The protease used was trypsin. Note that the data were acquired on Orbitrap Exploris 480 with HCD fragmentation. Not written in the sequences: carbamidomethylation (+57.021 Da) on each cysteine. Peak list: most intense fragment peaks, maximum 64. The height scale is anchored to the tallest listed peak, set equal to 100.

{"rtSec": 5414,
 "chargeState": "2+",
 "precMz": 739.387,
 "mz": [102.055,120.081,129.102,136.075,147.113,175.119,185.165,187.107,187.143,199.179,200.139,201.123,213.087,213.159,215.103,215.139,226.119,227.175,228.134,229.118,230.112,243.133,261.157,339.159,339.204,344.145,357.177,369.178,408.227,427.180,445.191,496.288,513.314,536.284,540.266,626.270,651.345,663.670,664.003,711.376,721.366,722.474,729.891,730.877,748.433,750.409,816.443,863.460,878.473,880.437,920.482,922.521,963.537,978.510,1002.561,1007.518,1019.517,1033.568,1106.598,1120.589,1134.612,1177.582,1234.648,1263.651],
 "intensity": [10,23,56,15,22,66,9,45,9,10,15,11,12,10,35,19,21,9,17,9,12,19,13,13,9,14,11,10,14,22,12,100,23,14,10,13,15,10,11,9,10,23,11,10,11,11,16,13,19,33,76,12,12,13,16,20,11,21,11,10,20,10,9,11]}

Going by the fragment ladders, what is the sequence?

Precursor neutral mass is 1476.759 Da (m/z 739.387, charge state 2+).

y series, C-terminal residue first, counted from water plus a proton (19.018):
y1 147.113: +128.095 = K
y2 261.157: +114.044 = N
y3 408.227: +147.070 = F
y4 536.284: +128.057 = Q
y6 748.433: +212.149 = a gap (could be L/I + V, in either order)
y7 863.460: +115.027 = D
y8 920.482: +57.022 = G
y9 1033.568: +113.086 = L/I
y10 1134.612: +101.044 = T
y11 1263.651: +129.039 = E
Beyond the last y ion, up to the whole peptide (MH+): 214.12 = a gap (could be L/I + T, in either order)

We read the b series from the N-terminus, starting from a proton (1.007):
b2 215.103: +214.096 = a gap (could be D + V, in either order)
b3 344.145: +129.042 = E
b4 445.191: +101.046 = T

These singly charged ions give only part of the sequence: [gap 214.096]ETLGD[gap 212.149]QFNK. L is written for L/I.

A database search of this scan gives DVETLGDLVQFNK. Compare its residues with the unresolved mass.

- DV: calculated 214.095, observed 214.096
- LV: calculated 212.152, observed 212.149
Calculated mass 1476.746 Da; observed 1476.759 Da.

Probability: 0.90
Ions assigned: imm(E) 102.055 | imm(F) 120.081 | y1-H2O 129.102 | y1 147.113 | a2 187.107 | b2 215.103 | y2 261.157 | b3 344.145 | y3 408.227 | b4-H2O 427.180 | b4 445.191 | y4 536.284 | b5-H2O 540.266 | y6 748.433 | y7 863.460 | y8 920.482 | y9 1033.568 | y10 1134.612 | y11 1263.651